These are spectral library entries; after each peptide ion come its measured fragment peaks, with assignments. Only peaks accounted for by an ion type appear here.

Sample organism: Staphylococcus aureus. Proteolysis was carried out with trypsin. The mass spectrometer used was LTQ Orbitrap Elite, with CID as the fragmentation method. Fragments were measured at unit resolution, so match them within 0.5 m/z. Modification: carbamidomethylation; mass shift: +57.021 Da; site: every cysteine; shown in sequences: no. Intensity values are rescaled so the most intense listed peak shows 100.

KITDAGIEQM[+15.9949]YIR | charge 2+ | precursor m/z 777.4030
BEGIN PEAKS
458.24 : 100 (b4+)
1096.51 : 98 (y9+)
768.48 : 86 (prec-H2O++)
1025.54 : 86 (y8+)
1312.73 : 60 (y11+)
855.38 : 55 (y6+)
1097.62 : 48 (y9+ iso1)
1313.67 : 45 (y11+ iso1)
1425.77 : 32 (y12+)
529.29 : 28 (b5+)
1211.68 : 26 (y10+)
713.37 : 25 (y12++)
1026.58 : 24 (y8+ iso1)
956.55 : 23 (b9+)
968.58 : 22 (y7+)
END PEAKS
Posterior probability: 99%

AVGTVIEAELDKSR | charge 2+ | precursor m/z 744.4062
BEGIN PEAKS
659.62 : 100 (y12++)
1060.74 : 74 (y9+)
735.57 : 70 (prec-H2O++)
947.53 : 42 (y8+)
1061.73 : 41 (y9+ iso1)
818.45 : 40 (y7+)
390.31 : 29 (y3+)
1159.71 : 27 (y10+)
948.54 : 25 (y8+ iso1)
670.31 : 20 (b7+)
410.27 : 17 (b5-H2O+)
1098.65 : 16 (b11+)
618.34 : 13 (y5+)
580.52 : 11 (y10++)
END PEAKS
Posterior probability: 99%